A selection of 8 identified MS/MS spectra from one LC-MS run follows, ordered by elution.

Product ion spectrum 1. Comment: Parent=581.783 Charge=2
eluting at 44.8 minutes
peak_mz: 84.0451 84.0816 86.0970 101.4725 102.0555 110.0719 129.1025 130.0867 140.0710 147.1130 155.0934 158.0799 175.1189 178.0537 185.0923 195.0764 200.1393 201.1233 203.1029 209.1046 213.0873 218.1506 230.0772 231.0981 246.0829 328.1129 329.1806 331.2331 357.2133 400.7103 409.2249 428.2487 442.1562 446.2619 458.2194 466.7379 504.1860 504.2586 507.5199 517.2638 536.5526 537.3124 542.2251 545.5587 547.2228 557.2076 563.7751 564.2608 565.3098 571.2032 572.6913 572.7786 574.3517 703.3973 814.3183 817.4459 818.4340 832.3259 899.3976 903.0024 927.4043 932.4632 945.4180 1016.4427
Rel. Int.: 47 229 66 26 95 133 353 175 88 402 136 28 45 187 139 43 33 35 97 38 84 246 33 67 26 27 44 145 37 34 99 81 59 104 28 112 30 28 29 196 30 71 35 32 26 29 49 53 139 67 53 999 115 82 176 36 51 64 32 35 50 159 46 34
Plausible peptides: {"ETN[Deamidated]NEKDIAK": "very likely"}
Modified residues: deamidation on N3; Protein match: RNA polymerase-associated protein RTF1 (RTF1, P53064)
Identified fragments: 84.05 = immonium E-H2O, 84.08 = immonium K-NH3, 86.10 = immonium L/I, 102.06 = a1, 129.10 = y1-H2O, 130.09 = y1-NH3, 147.11 = y1, 200.14 = y2-H2O, 201.12 = y2-NH3, 203.10 = a2, 213.09 = b2-H2O, 218.15 = y2, 230.08 = internal N[Deamidated]N, 231.10 = b2, 328.11 = b3-H2O, 331.23 = y3, 357.21 = internal KDI, 400.71 = y7-NH3^2+, 409.22 = y7^2+, 428.25 = y4-H2O, 442.16 = b4-H2O, 446.26 = y4, 458.22 = y8-NH3^2+, 466.74 = y8^2+, 517.26 = y9^2+, 571.20 = b5-H2O, 572.78 = p-H2O^2+, 574.35 = y5, 703.40 = y6, 814.32 = b7-H2O, 817.45 = y7, 832.33 = b7, 927.40 = b8-H2O, 932.46 = y8, 945.42 = b8, 1016.44 = b9

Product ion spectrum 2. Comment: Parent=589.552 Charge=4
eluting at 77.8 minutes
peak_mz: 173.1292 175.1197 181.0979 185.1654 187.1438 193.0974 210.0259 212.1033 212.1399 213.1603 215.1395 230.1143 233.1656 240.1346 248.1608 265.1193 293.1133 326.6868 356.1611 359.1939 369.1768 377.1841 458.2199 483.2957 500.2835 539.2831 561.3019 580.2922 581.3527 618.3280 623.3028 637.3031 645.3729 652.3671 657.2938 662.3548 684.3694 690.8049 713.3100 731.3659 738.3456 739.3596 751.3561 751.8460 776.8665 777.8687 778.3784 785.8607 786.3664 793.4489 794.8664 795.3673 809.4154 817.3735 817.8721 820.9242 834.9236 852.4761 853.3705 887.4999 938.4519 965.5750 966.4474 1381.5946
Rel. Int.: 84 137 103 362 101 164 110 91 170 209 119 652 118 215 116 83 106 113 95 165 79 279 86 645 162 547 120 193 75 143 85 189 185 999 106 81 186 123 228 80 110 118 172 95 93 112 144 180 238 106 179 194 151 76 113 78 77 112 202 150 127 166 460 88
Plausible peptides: {"GSITAAEDKHEFSQSIIYQTK as its M+2 isotope": "very likely"}
Modified residues: none; Protein match: Pleiotropic ABC efflux transporter of multiple drugs (PDR5, P33302)
Identified fragments: 240.13 = b3-H2O, 248.16 = y2, 326.69 = y5^2+, 359.19 = b4, 539.28 = y4, 652.37 = y5, 751.36 = b14^2+, 785.86 = b15-H2O^2+, 786.37 = b15-H2O^2+ isotope, 794.87 = b15^2+, 795.37 = b15^2+ isotope, 852.48 = y7

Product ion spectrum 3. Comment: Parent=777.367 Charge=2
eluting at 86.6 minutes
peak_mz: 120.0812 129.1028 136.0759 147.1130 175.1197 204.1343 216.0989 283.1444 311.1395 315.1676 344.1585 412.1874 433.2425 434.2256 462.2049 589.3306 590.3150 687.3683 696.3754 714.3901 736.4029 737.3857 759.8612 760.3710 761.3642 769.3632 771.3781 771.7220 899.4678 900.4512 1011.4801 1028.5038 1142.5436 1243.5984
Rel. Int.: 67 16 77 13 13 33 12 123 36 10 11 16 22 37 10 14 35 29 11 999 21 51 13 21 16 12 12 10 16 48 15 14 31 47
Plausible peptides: {"FYTNQYFGVTQ[Deamidated]GK": "very likely"}
Modified residues: deamidation on Q11; Protein match: RNA polymerase-associated protein RTF1 (RTF1, P53064)
Identified fragments: 120.08 = immonium F, 129.10 = y1-H2O, 136.08 = immonium Y, 147.11 = y1, 204.13 = y2, 283.14 = a2, 311.14 = b2, 315.17 = y3-H2O, 344.16 = internal TNQ, 412.19 = b3, 434.23 = y4, 590.32 = y6, 737.39 = y7, 900.45 = y8, 1011.48 = y9-NH3, 1028.50 = y9, 1142.54 = y10, 1243.60 = y11

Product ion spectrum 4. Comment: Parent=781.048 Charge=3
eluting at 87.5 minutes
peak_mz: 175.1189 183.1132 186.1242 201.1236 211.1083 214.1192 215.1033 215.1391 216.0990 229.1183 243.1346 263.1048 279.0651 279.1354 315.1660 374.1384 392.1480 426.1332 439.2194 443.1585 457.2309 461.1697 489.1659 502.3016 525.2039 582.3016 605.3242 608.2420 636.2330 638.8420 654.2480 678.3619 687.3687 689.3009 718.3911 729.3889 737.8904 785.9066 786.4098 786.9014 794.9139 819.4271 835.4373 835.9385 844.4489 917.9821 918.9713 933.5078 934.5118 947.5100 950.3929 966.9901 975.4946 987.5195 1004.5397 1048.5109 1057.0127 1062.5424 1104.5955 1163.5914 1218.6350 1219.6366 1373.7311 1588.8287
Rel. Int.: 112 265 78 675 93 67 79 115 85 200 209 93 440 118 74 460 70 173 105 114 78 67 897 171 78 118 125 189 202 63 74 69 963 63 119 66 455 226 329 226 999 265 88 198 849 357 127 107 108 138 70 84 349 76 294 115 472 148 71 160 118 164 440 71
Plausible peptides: {"EVM[Dioxidation]DFVNTPLTDKTTDEVVR": "very likely"}
Modified residues: dioxidation on M3; Protein match: RNA polymerase-associated protein RTF1 (RTF1, P53064)
Identified fragments: 175.12 = y1, 186.12 = internal VN-CO, 201.12 = a2, 211.11 = b2-H2O, 214.12 = internal VN, 215.14 = internal LT, 216.10 = internal NT, 229.12 = b2, 263.10 = internal VM[Dioxidation], 279.07 = internal M[Dioxidation]D, 315.17 = internal VNT, 374.14 = b3-H2O, 392.15 = b3, 426.13 = internal M[Dioxidation]DF, 489.17 = b4-H2O, 502.30 = y4, 525.20 = internal VM[Dioxidation]DF, 582.30 = y10^2+, 636.23 = b5-H2O, 638.84 = y11^2+, 654.25 = b5, 678.36 = y12-H2O^2+, 687.37 = y12^2+, 729.39 = y13-NH3^2+, 737.89 = y13^2+, 785.91 = y14-H2O^2+, 786.41 = y14-NH3^2+, 794.91 = y14^2+, 819.43 = y7, 835.44 = y15-H2O^2+, 835.94 = y15-NH3^2+, 844.45 = y15^2+, 917.98 = y16^2+, 947.51 = y8, 950.39 = b8-H2O, 966.99 = y17-NH3^2+, 975.49 = y17^2+, 1048.51 = y18-NH3^2+, 1057.01 = y18^2+, 1062.54 = y9, 1163.59 = y10, 1373.73 = y12, 1588.83 = y14

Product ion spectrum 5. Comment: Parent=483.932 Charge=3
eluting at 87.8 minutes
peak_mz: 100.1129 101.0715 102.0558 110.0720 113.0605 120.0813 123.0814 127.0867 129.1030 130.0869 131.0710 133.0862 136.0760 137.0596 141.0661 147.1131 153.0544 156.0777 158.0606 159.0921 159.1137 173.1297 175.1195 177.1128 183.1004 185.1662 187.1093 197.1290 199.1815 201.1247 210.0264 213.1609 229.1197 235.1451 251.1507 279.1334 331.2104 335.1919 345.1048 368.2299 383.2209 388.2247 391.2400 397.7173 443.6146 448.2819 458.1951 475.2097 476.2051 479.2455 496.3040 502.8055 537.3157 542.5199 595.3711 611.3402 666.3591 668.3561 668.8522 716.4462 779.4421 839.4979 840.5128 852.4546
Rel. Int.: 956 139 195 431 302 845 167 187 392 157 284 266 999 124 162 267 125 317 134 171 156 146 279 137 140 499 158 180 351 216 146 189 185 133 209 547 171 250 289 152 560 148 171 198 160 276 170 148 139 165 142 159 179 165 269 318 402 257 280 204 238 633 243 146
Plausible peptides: {"LDNDLVIESFRK as its M+1 isotope": "very likely"}
Modified residues: none; Protein match: [Pyruvate dehydrogenase [acetyl-transferring]]-phosphatase 1, mitochondrial (PTC5, Q12511)
Identified fragments: 102.06 = immonium E, 120.08 = immonium F, 129.10 = y1-H2O, 130.09 = y1-NH3, 147.11 = y1, 201.12 = a2, 229.12 = b2, 458.20 = b4, 496.30 = y8^2+, 537.32 = y4, 666.36 = y5, 668.36 = y11^2+, 668.85 = y11^2+ isotope, 779.44 = y6

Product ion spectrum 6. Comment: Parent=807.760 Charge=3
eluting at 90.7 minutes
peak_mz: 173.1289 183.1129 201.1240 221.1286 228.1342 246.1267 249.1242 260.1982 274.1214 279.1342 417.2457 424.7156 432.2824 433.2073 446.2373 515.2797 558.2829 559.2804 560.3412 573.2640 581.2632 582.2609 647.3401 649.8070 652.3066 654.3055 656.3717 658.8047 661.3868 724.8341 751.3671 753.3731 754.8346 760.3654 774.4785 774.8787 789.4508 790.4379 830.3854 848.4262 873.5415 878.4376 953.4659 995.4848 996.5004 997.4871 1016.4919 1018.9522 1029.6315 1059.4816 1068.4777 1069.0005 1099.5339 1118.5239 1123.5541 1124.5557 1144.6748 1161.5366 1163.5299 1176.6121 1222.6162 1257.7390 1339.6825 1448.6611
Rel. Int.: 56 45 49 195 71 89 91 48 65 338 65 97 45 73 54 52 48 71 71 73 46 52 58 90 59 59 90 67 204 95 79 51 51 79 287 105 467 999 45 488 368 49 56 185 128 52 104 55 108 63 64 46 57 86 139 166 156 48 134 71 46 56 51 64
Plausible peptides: {"KVGGTIDDTEM[Oxidation]IDGVVLTQTAIK as its M+1 isotope": "near certain"}
Modified residues: oxidation on M11; Protein match: T-complex protein 1 subunit delta (CCT4, P39078)
Identified fragments: 260.20 = y2, 432.28 = y4, 560.34 = y5, 573.26 = b11-H2O^2+, 582.26 = b11^2+, 661.39 = y6, 724.83 = b14^2+, 774.48 = y7, 873.54 = y8, 1016.49 = b10, 1029.63 = y10, 1099.53 = b11-CH4SO, 1163.53 = b11, 1257.74 = y12, 1448.66 = b14

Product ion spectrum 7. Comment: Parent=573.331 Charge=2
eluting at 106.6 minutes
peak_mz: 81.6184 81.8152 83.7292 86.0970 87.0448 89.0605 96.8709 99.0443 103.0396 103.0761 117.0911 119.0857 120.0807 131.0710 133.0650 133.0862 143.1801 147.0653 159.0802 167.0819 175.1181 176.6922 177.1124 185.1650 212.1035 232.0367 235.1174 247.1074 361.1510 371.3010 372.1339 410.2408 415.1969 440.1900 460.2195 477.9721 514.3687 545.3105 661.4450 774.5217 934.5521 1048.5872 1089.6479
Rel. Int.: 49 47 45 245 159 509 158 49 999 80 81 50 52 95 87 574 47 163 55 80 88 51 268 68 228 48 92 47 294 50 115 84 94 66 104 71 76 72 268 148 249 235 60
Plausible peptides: {"PNC[Carbamidomethyl]LFLLLR": "near certain"}
Modified residues: carbamidomethylation on C3; Protein match: RNA polymerase-associated protein CTR9 (CTR9, P89105)
Identified fragments: 86.10 = immonium L/I, 120.08 = immonium F, 175.12 = y1, 212.10 = b2, 372.13 = b3, 514.37 = y4, 661.45 = y5, 774.52 = y6, 934.55 = y7, 1048.59 = y8

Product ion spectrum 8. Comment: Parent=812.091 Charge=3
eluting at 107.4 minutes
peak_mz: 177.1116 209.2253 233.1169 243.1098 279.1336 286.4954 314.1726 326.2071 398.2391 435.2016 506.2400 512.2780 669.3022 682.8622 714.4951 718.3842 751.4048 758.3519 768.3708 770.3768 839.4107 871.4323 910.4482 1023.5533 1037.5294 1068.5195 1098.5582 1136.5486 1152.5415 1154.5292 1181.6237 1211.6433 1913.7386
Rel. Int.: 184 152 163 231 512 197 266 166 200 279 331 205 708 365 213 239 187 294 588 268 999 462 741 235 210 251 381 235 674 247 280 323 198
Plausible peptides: {"GTPGLSGAELANLVNQAAVYAC[Carbamidomethyl]QK as its M+2 isotope": "very likely"}
Modified residues: carbamidomethylation on C22; Protein match: Mitochondrial inner membrane i-AAA protease supercomplex subunit YME1 (YME1, P32795)
Identified fragments: 243.11 = internal NQ, 314.17 = internal AEL, 398.24 = internal ANLV, 435.20 = y3, 506.24 = y4, 669.30 = y5, 682.86 = y12^2+, 768.37 = y6, 770.38 = b9, 839.41 = y7, 910.45 = y8, 1068.52 = b12, 1152.54 = y10, 1181.62 = b13

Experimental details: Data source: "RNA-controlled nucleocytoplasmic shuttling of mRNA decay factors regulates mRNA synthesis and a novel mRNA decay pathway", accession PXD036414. Sample from Saccharomyces cerevisiae. FLAG-tagged Xrn1 interactome affinity purified from yeast, separated by SDS-PAGE, in-gel trypsin digestion, LC-MS/MS on Q Exactive. Experimental condition: treatment: anti-FLAG pull-down (bait Xrn1-FLAG); extract: SDS-PAGE in-gel tryptic digest. Cleavage enzyme: trypsin. How were the spectra acquired? On Q Exactive, using HCD.